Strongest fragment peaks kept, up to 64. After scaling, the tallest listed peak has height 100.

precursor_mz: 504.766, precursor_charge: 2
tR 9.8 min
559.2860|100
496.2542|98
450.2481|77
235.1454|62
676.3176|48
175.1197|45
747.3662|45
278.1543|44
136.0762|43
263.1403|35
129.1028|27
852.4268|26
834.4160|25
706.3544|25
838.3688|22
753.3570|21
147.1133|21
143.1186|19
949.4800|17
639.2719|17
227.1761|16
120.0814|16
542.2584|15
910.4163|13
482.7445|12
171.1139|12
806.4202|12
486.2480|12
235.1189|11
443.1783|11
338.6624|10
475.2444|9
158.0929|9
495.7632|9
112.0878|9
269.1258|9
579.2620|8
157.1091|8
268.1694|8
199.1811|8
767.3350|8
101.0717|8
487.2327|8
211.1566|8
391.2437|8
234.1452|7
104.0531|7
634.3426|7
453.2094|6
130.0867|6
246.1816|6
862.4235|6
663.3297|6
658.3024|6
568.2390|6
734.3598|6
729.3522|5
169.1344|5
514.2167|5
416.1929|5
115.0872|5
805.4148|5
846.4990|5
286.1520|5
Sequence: RVSTDFQR
How sure: secure, 99%
Modifications: none
Formula: C42H69N15O14
Share of listed intensity explained: 43%
Bonds covered: 5 of 7
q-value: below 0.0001
Observed mass: 1007.517 Da
Explained peaks: 559.2860 [b5], 496.2542 [precursor-NH3++], 450.2481 [y3], 175.1197 [y1], 852.4268 [y7], 834.4160 [b7], 706.3544 [b6], 753.3570 [y6], 120.0814 [imm. F], 542.2584 [b5-NH3], 806.4202 [a7], 158.0929 [y1-NH3], 495.7632 [precursor-H2O++], 112.0878 [imm. R-NH3], 157.1091 [y1-H2O], 101.0717 [imm. Q], 286.1520 [y2-NH3]

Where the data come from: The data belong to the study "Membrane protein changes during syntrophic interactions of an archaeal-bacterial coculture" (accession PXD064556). Species listed for the study: Nitratidesulfovibrio vulgaris str. Hildenborough and Methanococcus maripaludis S2. Sample details: material: whole cells; medium: CCMA medium, anaerobic, 37 °C; time: stationary phase. Protease used: trypsin. The instrument in this experiment was Orbitrap Exploris 480; ions were fragmented by HCD.